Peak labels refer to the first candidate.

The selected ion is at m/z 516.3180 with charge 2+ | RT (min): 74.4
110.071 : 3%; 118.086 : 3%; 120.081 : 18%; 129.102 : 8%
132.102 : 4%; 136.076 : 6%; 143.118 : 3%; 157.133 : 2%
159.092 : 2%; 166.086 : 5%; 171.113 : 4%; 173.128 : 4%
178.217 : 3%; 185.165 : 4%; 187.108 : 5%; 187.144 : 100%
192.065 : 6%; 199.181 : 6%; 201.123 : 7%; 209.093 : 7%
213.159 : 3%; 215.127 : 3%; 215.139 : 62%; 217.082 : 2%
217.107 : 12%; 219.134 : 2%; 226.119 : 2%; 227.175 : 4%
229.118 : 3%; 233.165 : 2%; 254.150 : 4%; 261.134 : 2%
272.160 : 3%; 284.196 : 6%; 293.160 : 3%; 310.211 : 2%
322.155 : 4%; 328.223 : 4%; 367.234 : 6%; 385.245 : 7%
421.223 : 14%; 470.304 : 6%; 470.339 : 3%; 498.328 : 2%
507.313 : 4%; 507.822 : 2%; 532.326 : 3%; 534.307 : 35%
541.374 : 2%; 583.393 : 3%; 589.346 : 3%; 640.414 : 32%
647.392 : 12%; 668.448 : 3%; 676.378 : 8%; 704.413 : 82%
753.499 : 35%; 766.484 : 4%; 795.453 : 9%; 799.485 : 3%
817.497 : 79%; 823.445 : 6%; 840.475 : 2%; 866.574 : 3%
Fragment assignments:
m/z 143.118: internal-LG-CO
m/z 171.113: internal-LG
m/z 185.165: internal-IV-CO
m/z 187.144: a2
m/z 199.181: internal-LL-CO
m/z 213.159: internal-IV
m/z 215.139: b2
m/z 227.175: internal-LL
m/z 284.196: internal-LLG
m/z 310.211: b3-H2O
m/z 322.155: y2
m/z 328.223: b3
m/z 367.234: b4-H2O
m/z 385.245: b4
m/z 421.223: y3
m/z 498.328: b5
m/z 507.313: prec-H2O++
m/z 534.307: y4
m/z 583.393: y5-CH4SO
m/z 640.414: y6-CH4SO
m/z 647.392: y5
m/z 704.413: y6
m/z 753.499: y7-CH4SO
m/z 817.497: y7
Possible sequences:
1) TLLGIIVRM(ox)	high
2) TILGLIVM(ox)R	very low
The fragments do not clearly separate these candidates.
Modifications: oxidation on M9
Precursor mass error: +0.5 ppm
Explained intensity: 74%
Cleavages seen: 6 of 8
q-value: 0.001
From protein: WD repeat-containing protein 26 (WDR26, Q9H7D7)
Position in protein: 203-211
Organism: Homo sapiens
Residues whose order the peaks leave open: T1-L2, R8-M9

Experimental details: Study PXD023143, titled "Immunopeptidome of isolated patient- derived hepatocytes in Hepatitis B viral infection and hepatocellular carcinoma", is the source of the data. This sample is of Homo sapiens origin. Sample details: extract: HLA-I bound peptides (immunoprecipitation). Digestion enzyme: none used. The spectra come from Orbitrap Fusion Lumos, and fragmentation was by HCD.